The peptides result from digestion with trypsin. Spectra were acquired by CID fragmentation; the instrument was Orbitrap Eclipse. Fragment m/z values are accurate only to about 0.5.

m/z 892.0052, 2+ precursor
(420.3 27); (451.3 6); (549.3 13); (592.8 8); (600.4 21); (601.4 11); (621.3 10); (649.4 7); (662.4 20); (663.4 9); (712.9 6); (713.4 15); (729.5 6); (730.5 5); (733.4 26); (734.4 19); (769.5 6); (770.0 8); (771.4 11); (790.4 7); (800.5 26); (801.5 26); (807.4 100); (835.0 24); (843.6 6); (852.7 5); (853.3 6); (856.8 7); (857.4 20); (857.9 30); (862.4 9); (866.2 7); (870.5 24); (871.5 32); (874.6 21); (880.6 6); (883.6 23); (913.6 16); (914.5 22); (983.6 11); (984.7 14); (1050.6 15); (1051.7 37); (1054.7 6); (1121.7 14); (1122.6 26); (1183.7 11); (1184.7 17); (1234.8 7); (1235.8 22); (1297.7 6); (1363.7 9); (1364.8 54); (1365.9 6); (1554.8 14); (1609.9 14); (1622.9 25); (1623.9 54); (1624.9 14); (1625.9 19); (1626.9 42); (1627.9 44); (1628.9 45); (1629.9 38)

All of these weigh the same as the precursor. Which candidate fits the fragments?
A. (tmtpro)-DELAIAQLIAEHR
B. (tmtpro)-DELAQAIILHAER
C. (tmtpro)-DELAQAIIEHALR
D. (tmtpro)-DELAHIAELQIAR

Answer: D ((tmtpro)-DELAHIAELQIAR).

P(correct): 99%
Interpreted peaks:
y5	600.4
y6	729.5
y7	800.5
y8	913.6
y9	1050.6
y10	1121.7
y11	1234.8
y12	1363.7
b1	420.3
b2	549.3
b3	662.4
b4	733.4
b5	870.5
b6	983.6
b7	1054.7
b8	1183.7
b10(2+)	712.9
b11(2+)	769.5
b3 M+1	663.4